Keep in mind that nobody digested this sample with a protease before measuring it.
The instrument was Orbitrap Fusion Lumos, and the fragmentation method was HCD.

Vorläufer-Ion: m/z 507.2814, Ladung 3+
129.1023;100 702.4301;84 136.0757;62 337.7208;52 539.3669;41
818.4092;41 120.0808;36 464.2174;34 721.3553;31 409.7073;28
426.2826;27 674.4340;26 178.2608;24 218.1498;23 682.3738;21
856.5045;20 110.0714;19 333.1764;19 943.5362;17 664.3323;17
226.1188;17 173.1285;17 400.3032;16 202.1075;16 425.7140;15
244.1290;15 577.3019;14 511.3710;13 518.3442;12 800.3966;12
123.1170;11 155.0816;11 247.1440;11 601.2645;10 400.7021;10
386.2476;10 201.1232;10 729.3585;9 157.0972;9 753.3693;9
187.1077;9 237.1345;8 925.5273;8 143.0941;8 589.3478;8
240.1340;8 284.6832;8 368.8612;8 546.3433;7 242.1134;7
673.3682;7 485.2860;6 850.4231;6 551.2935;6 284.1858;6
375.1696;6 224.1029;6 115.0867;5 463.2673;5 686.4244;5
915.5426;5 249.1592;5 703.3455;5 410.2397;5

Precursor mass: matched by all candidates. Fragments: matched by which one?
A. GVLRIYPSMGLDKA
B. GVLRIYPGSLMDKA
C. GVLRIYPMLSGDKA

B; GVLRIYPGSLMDKA.

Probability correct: 0.99
Fragment ions: a2 129.10; imm. Y 136.08; internal PG 155.08; b2 157.10; y2-NH3 201.12; y2 218.15; internal PGS-H2O 224.10; internal PGS 242.11; internal DK 244.13; y3 333.18; internal MDK 375.17; y8-H2O 2+ 400.70; y8 2+ 409.71; b4 426.28; b9-H2O 2+ 463.27; y4 464.22; a5 511.37; b5 539.37; internal LRIY 546.34; y5 577.30; internal PGSLMD 601.26; y6 664.33; y12-H2O 2+ 673.37; a6 674.43; y12 2+ 682.37; b6 702.43; y7-H2O 703.35; y7 721.36; y8-H2O 800.40; y8 818.41; b8 856.50; a9 915.54; b9-H2O 925.53; b9 943.54